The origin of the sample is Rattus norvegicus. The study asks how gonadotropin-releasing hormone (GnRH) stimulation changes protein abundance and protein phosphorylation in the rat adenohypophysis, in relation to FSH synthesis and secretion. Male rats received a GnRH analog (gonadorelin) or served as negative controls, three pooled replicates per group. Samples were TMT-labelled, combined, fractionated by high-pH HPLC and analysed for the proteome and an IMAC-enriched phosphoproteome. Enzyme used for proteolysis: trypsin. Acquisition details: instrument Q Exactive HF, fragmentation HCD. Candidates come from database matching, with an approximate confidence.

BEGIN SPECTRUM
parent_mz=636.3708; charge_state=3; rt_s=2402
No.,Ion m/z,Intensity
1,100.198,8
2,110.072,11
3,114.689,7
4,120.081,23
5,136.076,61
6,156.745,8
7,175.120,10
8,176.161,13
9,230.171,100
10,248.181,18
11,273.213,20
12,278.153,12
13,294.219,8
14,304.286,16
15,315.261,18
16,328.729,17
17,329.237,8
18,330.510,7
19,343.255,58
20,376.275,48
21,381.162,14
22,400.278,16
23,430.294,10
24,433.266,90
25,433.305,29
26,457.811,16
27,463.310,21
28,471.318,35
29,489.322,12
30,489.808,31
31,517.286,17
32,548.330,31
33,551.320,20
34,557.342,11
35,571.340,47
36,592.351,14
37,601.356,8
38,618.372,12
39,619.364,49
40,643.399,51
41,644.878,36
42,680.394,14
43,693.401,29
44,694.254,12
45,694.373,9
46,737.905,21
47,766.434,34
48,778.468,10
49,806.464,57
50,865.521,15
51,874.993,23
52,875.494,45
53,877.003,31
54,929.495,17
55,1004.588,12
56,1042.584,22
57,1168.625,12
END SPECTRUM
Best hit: [TMT6plex]-K[TMT6plex]YDIYFADGK[TMT6plex]
Confidence in the match: 99%
Alternatives: none close
Monoisotopic mass: 1906.0809 Da; Explained intensity: 47%; Bond coverage: 8 of 9; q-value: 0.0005; Protein match: RING-type E3 ubiquitin transferase (Zfp598, D3ZR64); Species: Rattus norvegicus; Order not shown by the fragments: Y2-D3
Interpreted peaks:
ion	m/z
imm. F	120.08
imm. Y	136.08
whole tag	230.17
b1^2	294.22
y1	376.28
b3^2	433.27
b4^2	489.81
y3	548.33
b5^2	571.34
y4-18	601.36
y4	619.36
b6^2	644.88
b7^2	680.39
b8^2	737.91
y5	766.43
b3	865.52
y6	929.50
y7	1042.58